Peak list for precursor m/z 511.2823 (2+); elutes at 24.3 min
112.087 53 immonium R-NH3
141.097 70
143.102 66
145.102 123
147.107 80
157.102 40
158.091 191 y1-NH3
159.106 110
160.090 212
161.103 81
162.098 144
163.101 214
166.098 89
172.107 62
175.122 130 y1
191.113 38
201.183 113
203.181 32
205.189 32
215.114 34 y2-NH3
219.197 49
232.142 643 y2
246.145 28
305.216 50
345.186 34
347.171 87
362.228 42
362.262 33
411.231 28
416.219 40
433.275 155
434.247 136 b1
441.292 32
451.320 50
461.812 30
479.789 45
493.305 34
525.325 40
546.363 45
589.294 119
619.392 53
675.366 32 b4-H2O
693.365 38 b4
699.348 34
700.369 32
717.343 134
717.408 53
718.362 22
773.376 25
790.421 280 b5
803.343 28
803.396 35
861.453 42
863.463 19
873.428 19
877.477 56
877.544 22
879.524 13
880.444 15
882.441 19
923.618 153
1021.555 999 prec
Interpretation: [+304.2054]-EASTPGR (85%)
Modified residues: an iTRAQ 8-plex tag on the N-terminus | Formula: C35[13C]7H72N13[15N]O15 | Error: -0.6 ppm | Cleavages seen: 4 of 6 | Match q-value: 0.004 | Protein match: Protein Daple (CCDC88C, Q9P219) | Residues: 1619-1625 | Measured neutral mass: 1020.550 Da

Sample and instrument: Species: Homo sapiens. Sample conditions: strain: Calu-3; material: cells. Proteolysis was carried out with trypsin. Which instrument? TripleTOF 5600.